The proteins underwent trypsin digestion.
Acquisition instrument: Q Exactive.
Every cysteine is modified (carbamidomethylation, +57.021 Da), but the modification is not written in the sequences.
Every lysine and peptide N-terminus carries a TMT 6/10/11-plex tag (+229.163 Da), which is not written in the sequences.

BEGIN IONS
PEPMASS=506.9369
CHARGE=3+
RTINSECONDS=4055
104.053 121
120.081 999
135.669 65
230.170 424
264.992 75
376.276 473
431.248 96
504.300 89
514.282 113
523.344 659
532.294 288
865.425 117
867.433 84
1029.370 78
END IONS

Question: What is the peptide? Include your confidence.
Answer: NSTFADMFK - 99%

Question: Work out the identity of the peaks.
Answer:
376.28	y1
523.34	y2
431.25	b2
532.29	b3
865.43	b6
514.28	b3-H2O
504.30	a3
104.05	immonium M
120.08	immonium F
230.17	intact tag

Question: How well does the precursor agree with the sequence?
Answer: Theoretical m/z = 506.9391, thus error = -4.3 ppm.